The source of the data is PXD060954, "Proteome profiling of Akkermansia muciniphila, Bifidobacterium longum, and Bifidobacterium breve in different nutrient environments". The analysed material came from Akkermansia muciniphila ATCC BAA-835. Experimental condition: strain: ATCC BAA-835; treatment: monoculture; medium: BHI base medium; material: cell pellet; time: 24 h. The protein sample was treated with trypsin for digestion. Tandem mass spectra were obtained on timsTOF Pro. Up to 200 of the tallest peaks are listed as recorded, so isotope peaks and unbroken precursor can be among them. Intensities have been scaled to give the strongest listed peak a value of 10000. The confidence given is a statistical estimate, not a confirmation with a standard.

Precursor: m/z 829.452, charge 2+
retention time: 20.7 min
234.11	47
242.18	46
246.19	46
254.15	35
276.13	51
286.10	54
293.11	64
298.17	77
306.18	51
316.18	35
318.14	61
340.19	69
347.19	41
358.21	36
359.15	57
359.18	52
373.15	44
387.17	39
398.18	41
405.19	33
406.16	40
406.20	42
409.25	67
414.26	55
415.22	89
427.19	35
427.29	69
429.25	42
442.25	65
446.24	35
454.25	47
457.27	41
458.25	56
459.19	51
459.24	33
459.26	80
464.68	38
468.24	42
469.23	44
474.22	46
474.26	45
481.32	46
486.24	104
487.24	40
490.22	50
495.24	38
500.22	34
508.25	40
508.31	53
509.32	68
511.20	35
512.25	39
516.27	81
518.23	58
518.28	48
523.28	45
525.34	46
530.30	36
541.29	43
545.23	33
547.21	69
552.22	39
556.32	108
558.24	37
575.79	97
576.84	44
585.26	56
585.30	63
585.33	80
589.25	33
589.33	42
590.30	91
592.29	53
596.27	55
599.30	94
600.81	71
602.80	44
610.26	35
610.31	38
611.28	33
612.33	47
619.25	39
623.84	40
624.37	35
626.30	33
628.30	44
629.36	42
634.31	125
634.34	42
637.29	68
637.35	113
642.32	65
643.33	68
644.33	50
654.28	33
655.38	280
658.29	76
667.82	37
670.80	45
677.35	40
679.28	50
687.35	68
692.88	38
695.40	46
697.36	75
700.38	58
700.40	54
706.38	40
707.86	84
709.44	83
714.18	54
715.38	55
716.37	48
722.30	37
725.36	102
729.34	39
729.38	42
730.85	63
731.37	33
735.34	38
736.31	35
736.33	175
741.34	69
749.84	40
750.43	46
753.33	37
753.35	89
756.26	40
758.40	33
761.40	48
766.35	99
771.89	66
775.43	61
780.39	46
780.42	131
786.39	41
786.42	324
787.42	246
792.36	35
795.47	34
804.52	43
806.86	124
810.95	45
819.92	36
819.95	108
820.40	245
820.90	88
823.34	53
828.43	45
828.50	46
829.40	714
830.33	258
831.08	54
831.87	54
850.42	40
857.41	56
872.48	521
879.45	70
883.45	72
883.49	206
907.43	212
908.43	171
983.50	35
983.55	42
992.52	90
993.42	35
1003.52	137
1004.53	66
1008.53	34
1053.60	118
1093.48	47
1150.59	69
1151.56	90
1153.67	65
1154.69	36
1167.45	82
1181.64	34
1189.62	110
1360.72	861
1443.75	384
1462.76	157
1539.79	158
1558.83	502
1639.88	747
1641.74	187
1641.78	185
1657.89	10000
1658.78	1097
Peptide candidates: {"VPTPIFMPVGTQGSVK": "fairly high"}
PTMs: none
Matched intensity: 51%
Backbone bonds with an ion: 6 of 15
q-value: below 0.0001
From protein: Queuine tRNA-ribosyltransferase (tgt, B2UMR2)
Observed mass: 1656.889 Da
Order not shown by the fragments: P2-T3, P4-I5, V9-K16
Ions assigned: 775.43 (y8) | 872.48 (y9) | 1003.52 (y10) | 1150.59 (y11) | 575.79 (y11++) | 1360.72 (y13) | 1558.83 (y15) | 298.17 (b3) | 508.31 (b5) | 655.38 (b6) | 786.42 (b7) | 316.18 (y3-NH3) | 758.40 (y8-NH3) | 1443.75 (y14-H2O) | 1657.89 (precursor) | 787.42 (b7 13C) | 1004.53 (y10 13C)